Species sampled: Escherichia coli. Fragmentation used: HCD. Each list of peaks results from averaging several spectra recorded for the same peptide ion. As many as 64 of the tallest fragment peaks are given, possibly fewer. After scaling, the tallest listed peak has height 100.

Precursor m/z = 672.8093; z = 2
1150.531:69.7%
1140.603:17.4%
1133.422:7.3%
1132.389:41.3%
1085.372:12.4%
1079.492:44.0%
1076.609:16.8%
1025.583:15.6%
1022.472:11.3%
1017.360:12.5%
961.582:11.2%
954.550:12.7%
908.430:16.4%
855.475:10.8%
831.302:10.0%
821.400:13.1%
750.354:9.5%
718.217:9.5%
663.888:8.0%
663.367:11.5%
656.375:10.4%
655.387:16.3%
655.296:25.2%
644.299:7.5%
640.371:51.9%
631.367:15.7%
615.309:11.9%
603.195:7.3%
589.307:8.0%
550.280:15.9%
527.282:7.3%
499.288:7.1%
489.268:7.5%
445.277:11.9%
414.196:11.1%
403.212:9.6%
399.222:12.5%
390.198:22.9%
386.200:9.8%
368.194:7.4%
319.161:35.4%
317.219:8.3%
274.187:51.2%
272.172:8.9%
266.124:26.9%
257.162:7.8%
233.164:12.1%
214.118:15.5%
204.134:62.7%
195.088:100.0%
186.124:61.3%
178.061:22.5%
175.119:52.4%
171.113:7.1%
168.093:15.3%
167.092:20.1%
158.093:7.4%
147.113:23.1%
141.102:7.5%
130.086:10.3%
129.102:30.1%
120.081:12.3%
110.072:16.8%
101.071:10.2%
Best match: GHAGNSAAEFPMR 99%
Modifications: none | Molecular formula: C56H85N19O18S | Matched intensity: 34% | Backbone bonds with an ion: 10 of 12 | Taxon: Escherichia coli | Stretches of unproven order: A8-E9, P11-M12
Marked peaks: 110.072 immonium H | 120.081 immonium F | 158.093 y1-NH3+ | 167.092 a2+ | 175.119 y1+ | 195.088 b2+ | 266.124 b3+ | 403.212 y3+ | 550.280 y4+ | 644.299 y12++ | 750.354 y6+ | 821.400 y7+ | 908.430 y8+ | 1022.472 y9+ | 1079.492 y10+ | 1150.531 y11+